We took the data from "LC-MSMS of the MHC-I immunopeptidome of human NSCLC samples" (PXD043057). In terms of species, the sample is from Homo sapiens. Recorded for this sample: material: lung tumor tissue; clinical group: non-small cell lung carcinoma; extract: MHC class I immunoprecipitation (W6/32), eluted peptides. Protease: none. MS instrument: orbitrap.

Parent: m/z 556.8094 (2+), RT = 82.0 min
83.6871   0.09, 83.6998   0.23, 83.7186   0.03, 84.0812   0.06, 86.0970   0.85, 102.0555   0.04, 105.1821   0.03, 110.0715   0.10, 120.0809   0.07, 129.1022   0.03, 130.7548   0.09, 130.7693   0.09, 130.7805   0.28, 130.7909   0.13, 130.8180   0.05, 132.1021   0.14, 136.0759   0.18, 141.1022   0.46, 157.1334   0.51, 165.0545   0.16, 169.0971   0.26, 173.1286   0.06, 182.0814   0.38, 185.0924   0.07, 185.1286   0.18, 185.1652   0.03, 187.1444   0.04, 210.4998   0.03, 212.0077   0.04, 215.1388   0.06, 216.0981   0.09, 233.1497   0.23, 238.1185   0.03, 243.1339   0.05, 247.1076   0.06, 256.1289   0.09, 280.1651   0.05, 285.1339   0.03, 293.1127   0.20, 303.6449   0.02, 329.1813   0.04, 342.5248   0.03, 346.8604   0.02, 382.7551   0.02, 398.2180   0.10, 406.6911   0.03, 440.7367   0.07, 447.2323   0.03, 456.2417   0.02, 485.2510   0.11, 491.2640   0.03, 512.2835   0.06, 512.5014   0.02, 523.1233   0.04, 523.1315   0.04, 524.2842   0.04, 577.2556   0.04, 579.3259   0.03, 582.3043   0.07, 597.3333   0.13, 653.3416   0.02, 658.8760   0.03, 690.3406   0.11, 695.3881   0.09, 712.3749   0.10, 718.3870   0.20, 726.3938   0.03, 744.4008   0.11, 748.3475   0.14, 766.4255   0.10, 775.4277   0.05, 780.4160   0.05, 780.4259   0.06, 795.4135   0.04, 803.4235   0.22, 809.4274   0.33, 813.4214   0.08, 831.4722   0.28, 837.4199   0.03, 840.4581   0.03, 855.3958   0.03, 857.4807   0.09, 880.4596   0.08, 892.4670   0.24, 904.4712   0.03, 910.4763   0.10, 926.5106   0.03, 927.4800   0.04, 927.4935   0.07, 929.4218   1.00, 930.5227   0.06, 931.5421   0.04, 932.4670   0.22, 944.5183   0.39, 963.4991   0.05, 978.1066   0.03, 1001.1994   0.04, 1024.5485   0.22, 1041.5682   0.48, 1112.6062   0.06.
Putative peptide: APSLFHLNTL, confident, 99%
PTMs: none; Molecular formula: C52H81N13O14; Intensity explained: 40%; Species: Homo sapiens
Peaks accounted for: 132.1021: y1; 233.1497: y2; 597.3333: y5; 744.4008: y6; 857.4807: y7; 944.5183: y8; 1041.5682: y9; 169.0971: b2; 256.1289: b3; 653.3416: b6; 766.4255: b7; 880.4596: b8; 440.7367: b8++; 491.2640: b9++; 215.1388: y2-H2O; 329.1813: y3-H2O; 579.3259: y5-H2O; 726.3938: y6-H2O; 840.4581: y7-NH3; 926.5106: y8-H2O; 927.4935: y8-NH3; 1024.5485: y9-NH3; 512.2835: y9-H2O++; 238.1185: b3-H2O; 963.4991: b9-H2O; 141.1022: a2; 1112.6062: precursor; 398.2180: internal-LFH; 485.2510: internal-SLFH; 582.3043: internal-PSLFH; 695.3881: internal-PSLFHL; 86.0970: immonium L/I; 110.0715: immonium H; 120.0809: immonium F